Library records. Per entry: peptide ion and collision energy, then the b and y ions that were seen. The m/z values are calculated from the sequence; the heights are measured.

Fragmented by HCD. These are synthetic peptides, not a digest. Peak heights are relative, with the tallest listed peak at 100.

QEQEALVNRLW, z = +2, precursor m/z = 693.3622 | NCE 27
205.10 [100.0] <y1> / 258.11 [33.6] <b2> / 318.18 [6.3] <y2> / 386.17 [10.0] <b3> / 474.28 [8.1] <y3> / 515.21 [8.1] <b4> / 534.78 [8.0] <b9^2> / 588.33 [51.6] <y4> / 591.32 [13.3] <b10^2> / 687.39 [70.8] <y5>
699.33 [5.7] <b6> / 798.40 [3.4] <b7> / 800.48 [50.3] <y6> / 871.51 [50.7] <y7> / 1000.56 [32.6] <y8> / 1068.54 [4.9] <b9> / 1128.62 [34.6] <y9> / 1257.66 [5.4] <y10>

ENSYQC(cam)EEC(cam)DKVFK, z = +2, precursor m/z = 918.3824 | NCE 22
147.11 [20.3] <y1> / 244.09 [13.8] <b2> / 294.18 [65.9] <y2> / 331.12 [20.4] <b3> / 393.25 [22.5] <y3> / 494.19 [12.8] <b4> / 521.34 [39.6] <y4> / 622.25 [18.9] <b5> / 636.37 [13.9] <y5> / 671.79 [19.4] <y10^2>
753.32 [45.1] <y11^2> / 771.80 [15.3] <b12^2> / 796.40 [24.9] <y6> / 796.84 [100.0] <y12^2> / 845.33 [11.9] <b13^2> / 853.86 [37.3] <y13^2> / 911.32 [6.2] <b7> / 925.44 [29.3] <y7> / 1054.49 [29.1] <y8> / 1214.52 [79.7] <y9>
1315.42 [16.6] <b10> / 1342.58 [47.5] <y10> / 1443.52 [5.9] <b11> / 1505.64 [15.5] <y11> / 1542.58 [42.4] <b12> / 1592.67 [5.3] <y12> / 1689.65 [16.3] <b13>

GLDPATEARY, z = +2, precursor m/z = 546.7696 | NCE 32
171.11 [40.5] <b2> / 182.08 [1.6] <y1> / 286.14 [21.9] <b3> / 320.16 [0.9] <y5^2> / 338.18 [2.4] <y2> / 355.68 [0.5] <y6^2> / 383.19 [2.0] <b4> / 404.20 [100.0] <y7^2> / 409.22 [18.8] <y3> / 454.23 [1.3] <b5>
456.23 [0.7] <b9^2> / 461.72 [8.6] <y8^2> / 538.26 [15.5] <y4> / 555.28 [0.8] <b6> / 639.31 [36.5] <y5> / 684.32 [0.3] <b7> / 710.35 [25.5] <y6> / 807.40 [62.0] <y7> / 911.46 [0.2] <b9> / 922.43 [13.8] <y8>

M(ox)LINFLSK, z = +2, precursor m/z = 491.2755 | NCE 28
147.11 [21.1] <y1> / 234.14 [34.8] <y2> / 261.13 [30.7] <b2> / 347.23 [10.5] <y3> / 361.22 [3.7] <y6^2> / 374.21 [20.8] <b3> / 494.30 [13.6] <y4> / 608.34 [60.9] <y5> / 635.32 [7.7] <b5> / 721.42 [100.0] <y6>
834.51 [23.9] <y7>

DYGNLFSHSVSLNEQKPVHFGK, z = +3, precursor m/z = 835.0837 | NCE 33
147.11 [38.0] <y1> / 204.13 [24.1] <y2> / 279.10 [33.3] <b2> / 336.12 [23.9] <b3> / 351.20 [35.8] <y3> / 450.16 [26.1] <b4> / 488.26 [39.0] <y4> / 563.25 [23.1] <b5> / 592.31 [12.9] <y10^2> / 684.38 [100.0] <y6>
785.42 [23.5] <y14^2> / 812.48 [18.4] <y7> / 853.95 [16.9] <y15^2> / 897.47 [22.7] <y16^2> / 940.54 [12.5] <y8> / 971.00 [23.7] <y17^2> / 1021.44 [13.0] <b9> / 1069.58 [12.2] <y9> / 1113.08 [14.6] <y20^2> / 1120.51 [14.3] <b10>
1207.54 [19.8] <b11> / 1383.74 [19.6] <y12> / 1434.66 [15.4] <b13>

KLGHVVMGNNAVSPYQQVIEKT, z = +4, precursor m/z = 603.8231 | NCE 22
120.07 [17.3] <y1> / 248.16 [9.0] <y2> / 295.18 [3.2] <y5^2> / 317.71 [3.1] <b6^2> / 350.86 [6.0] <b10^3> / 374.53 [24.6] <b11^3> / 377.20 [8.3] <y3> / 407.56 [10.5] <b12^3> / 436.57 [33.8] <b13^3> / 468.76 [4.2] <b9^2>
490.29 [13.9] <y4> / 525.78 [43.6] <b10^2> / 553.30 [51.2] <y9^2> / 561.30 [100.0] <b11^2> / 565.96 [8.4] <b16^3> / 589.36 [19.1] <y5> / 596.81 [41.2] <y10^2> / 608.65 [6.4] <b17^3> / 610.83 [40.2] <b12^2> / 641.67 [5.5] <b18^3>
646.35 [8.1] <y11^2> / 654.35 [39.6] <b13^2> / 702.87 [4.3] <b14^2> / 717.41 [14.6] <y6> / 784.41 [11.6] <b15^2> / 845.47 [9.4] <y7> / 848.44 [6.4] <b16^2> / 912.46 [11.5] <b17^2> / 962.00 [5.1] <b18^2> / 1105.59 [19.8] <y9>
1192.62 [15.9] <y10>

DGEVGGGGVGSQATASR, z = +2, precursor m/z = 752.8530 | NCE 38
173.06 [32.1] <b2> / 175.12 [12.0] <y1> / 262.15 [10.0] <y2> / 302.10 [78.5] <b3> / 333.19 [11.9] <y3> / 401.17 [2.9] <b4> / 434.24 [13.5] <y4> / 458.19 [1.7] <b5> / 505.27 [14.7] <y5> / 515.21 [0.6] <b6>
572.23 [0.3] <b7> / 629.25 [2.5] <b8> / 633.33 [8.4] <y6> / 720.36 [14.5] <y7> / 728.32 [0.9] <b9> / 777.38 [77.6] <y8> / 876.45 [12.5] <y9> / 933.47 [18.6] <y10> / 990.50 [22.8] <y11> / 1047.52 [33.8] <y12>
1104.54 [100.0] <y13> / 1203.61 [10.4] <y14>

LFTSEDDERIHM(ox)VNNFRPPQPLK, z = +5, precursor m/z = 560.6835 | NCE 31
147.11 [48.6] <y1> / 260.20 [6.7] <y2> / 261.16 [60.1] <b2> / 357.25 [39.9] <y3> / 362.21 [5.1] <b3> / 547.24 [5.9] <b9^2> / 605.84 [22.3] <y10^2> / 664.69 [27.4] <y16^3> / 679.41 [12.0] <y6> / 703.03 [18.4] <y17^3>
741.38 [50.4] <y18^3> / 784.39 [80.1] <y19^3> / 813.40 [100.0] <y20^3> / 847.08 [15.6] <y21^3> / 847.40 [33.3] <b21^3>

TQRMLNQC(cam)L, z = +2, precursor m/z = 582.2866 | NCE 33
132.10 [13.4] <y1> / 230.11 [18.0] <b2> / 292.13 [68.2] <y2> / 372.69 [21.1] <b6^2> / 386.21 [24.2] <b3> / 420.19 [9.5] <y3> / 436.72 [32.3] <b7^2> / 517.26 [27.5] <b4> / 630.34 [66.8] <b5> / 744.38 [100.0] <b6>
872.44 [93.1] <b7> / 934.46 [26.3] <y7> / 1032.47 [12.2] <b8>